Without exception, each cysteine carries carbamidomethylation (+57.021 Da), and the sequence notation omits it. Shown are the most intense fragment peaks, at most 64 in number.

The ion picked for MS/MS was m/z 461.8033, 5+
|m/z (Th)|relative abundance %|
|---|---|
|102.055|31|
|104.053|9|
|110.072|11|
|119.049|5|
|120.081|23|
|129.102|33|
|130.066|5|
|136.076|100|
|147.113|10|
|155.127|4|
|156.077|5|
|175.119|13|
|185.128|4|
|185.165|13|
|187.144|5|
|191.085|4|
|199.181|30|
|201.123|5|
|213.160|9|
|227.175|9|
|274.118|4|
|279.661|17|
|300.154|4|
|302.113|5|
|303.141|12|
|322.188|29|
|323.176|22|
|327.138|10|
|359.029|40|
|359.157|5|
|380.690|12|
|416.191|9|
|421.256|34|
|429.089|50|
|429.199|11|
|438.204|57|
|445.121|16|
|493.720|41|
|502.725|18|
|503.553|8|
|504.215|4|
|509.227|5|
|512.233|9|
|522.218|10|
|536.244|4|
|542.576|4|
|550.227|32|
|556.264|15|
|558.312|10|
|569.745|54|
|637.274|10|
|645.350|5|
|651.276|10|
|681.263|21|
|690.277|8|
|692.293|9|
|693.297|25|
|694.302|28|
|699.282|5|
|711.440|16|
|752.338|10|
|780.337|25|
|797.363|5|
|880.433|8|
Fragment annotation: 175.119 y(1), 322.188 y(2), 421.256 y(3), 558.312 y(4), 279.661 y(4)++, 645.350 y(5), 323.176 y(5)++, 380.690 y(6)++, 438.204 y(7)++, 502.725 y(8)++, 699.282 y(11)++, 509.227 y(12)+++, 550.227 b(4), 681.263 b(5), 780.337 b(6), 512.233 b(8)++, 569.745 b(9)++, 651.276 b(10)++, 429.199 y(7)-H2O++, 493.720 y(8)-H2O++, 690.277 y(11)-H2O++, 303.141 b(2)-NH3, 752.338 a(6), 359.157 int. KDD, 522.218 int. KDDY, 102.055 immonium E, 104.053 immonium M, 110.072 immonium H, 120.081 immonium F, 136.076 immonium Y
Peptide call: YRDDMVKDDYEDDSHVFR
Confidence: 99%
Close rivals: n/a
Modifications: none; Calculated monoisotopic mass: 2303.9753 Da; Precursor mass error: +2.1 ppm; Bond coverage: 14 of 17; Protein's organism: Homo sapiens; Measured neutral mass: 2303.980 Da

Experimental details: The sample material stems from Homo sapiens. Protease: trypsin. Fragmentation: HCD.